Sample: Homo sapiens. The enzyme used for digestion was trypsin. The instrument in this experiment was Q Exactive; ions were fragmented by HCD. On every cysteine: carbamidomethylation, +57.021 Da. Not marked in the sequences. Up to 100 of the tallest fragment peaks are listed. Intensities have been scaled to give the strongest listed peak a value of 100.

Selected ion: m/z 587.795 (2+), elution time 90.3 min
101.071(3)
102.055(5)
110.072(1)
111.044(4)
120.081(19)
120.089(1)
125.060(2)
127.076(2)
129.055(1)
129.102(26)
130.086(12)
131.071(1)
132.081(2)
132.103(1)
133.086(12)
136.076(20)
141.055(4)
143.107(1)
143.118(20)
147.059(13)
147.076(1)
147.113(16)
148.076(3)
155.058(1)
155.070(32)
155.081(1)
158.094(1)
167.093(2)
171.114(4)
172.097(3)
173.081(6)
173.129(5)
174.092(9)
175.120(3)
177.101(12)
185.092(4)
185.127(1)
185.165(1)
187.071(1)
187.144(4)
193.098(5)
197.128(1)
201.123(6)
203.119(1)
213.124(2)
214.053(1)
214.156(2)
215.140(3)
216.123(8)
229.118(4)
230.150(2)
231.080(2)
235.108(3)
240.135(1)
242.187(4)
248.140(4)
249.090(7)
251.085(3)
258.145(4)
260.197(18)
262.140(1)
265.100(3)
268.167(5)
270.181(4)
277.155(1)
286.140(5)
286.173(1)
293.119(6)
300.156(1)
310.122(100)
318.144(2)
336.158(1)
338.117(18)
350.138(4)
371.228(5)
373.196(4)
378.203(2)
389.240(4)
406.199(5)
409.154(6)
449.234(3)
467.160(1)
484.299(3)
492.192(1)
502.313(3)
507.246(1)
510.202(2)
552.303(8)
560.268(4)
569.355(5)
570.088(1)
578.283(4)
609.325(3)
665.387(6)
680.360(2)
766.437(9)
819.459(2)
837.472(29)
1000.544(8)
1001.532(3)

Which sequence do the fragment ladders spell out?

The precursor's neutral mass is 1173.575 Da, given m/z 587.795 and charge 2+.

y ions, from the C-terminus, starting at water plus a proton (19.018):
y1 147.113: +128.095 = K
y2 260.197: +113.084 = L/I
y3 389.240: +129.043 = E
y4 552.303: +163.063 = Y
y5 665.387: +113.084 = L/I
y6 766.437: +101.050 = T
y7 837.472: +71.035 = A
y8 1000.544: +163.072 = Y
From the last y ion up to MH+: 174.04 = residues left unassigned

b series (read from the N-terminus; start 1.007, a proton):
b(n) 338.117: +337.110 = residues left unassigned
b(n) 409.154: +71.037 = A
b(n) 510.202: +101.048 = T

The steps fix [174.04]YATLYELK, where a mass stands for residues that they leave open. Read L as L or I.

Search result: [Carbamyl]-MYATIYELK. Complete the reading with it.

174.04 = [Carbamyl]-M (calculated 174.046)
The whole peptide comes to 1173.574 Da, against 1173.575 measured.

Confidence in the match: fairly confident
Peak annotations:
mz,ion
102.055,Imm-E
129.102,y1-H2O
130.086,y1-NH3
136.076,Imm-Y
147.059,a1
147.113,y1
187.144,int. TI-CO
197.128,int. TI-H2O
215.140,int. TI
235.108,int. YA
242.187,y2-H2O
260.197,y2
277.155,int. IY
310.122,a2
318.144,int. YAT-H2O
336.158,int. YAT
338.117,b2
371.228,y3-H2O
378.203,int. TIY
389.240,y3
406.199,int. IYE
409.154,b3
492.192,b4-H2O
507.246,int. TIYE
510.202,b4
552.303,y4
665.387,y5
766.437,y6
819.459,y7-H2O
837.472,y7
1000.544,y8